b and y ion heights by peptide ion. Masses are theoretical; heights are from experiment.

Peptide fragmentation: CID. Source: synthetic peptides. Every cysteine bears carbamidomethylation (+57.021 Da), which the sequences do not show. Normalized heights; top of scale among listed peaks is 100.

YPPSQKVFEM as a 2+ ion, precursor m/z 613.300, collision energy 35
261.123	27	b2
279.101	3	y2
358.176	1	b3
400.719	1	b7^2+
426.169	3	y3
445.208	3	b4
474.253	2	b8^2+
483.242	40	y8^2+
525.238	8	y4
531.768	86	y9^2+
538.774	21	b9^2+
573.267	8	b5
653.333	3	y5
701.362	3	b6
781.391	2	y6
800.430	8	b7
868.423	4	y7
947.499	15	b8
965.476	100	y8
1062.529	1	y9
1076.541	4	b9

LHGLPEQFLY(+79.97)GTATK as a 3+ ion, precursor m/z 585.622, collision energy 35
210.626	3	y4^2+
248.160	6	y2
251.150	2	b2
259.658	3	b5^2+
308.172	3	b3
319.198	9	y3
324.179	7	b6^2+
360.652	3	y6^2+
388.208	42	b7^2+
417.194	67	y7^2+
420.245	10	y4
421.256	18	b4
461.743	94	b8^2+
477.267	56	y5
490.728	100	y8^2+
518.309	82	b5
554.757	38	y9^2+
639.800	82	b10^2+
647.351	16	b6
667.805	13	y11^2+
668.310	26	b11^2+
718.834	11	b12^2+
720.296	97	y6
724.347	3	y12^2+
752.858	5	y13^2+
754.353	20	b13^2+
775.410	42	b7
804.877	24	b14^2+
821.387	6	y14^2+
833.380	49	y7
922.478	34	b8
980.449	29	y8
1035.562	2	b9

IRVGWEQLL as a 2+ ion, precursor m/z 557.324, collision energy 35
245.186	13	y2
270.192	16	b2
369.261	2	b3
371.206	1	b6^2+
373.245	5	y3
426.282	7	b4
435.235	31	b7^2+
491.777	100	b8^2+
500.782	3	y8^2+
502.287	7	y4
612.362	12	b5
688.366	1	y5
741.404	10	b6
844.456	21	y7
869.463	36	b7
982.547	10	b8

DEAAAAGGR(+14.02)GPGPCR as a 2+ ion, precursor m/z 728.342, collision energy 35
245.077	3	b2
316.114	5	b3
387.151	2	b4
432.202	1	y3
458.188	2	b5
464.233	1	y9^2+
499.751	1	y10^2+
529.225	1	b6
535.270	2	y11^2+
570.788	2	y12^2+
586.247	6	b7
606.307	38	y13^2+
643.268	16	b8
670.828	100	y14^2+
813.385	3	b9
870.436	2	y8
967.459	3	b11
1024.481	2	b12
1281.564	2	b14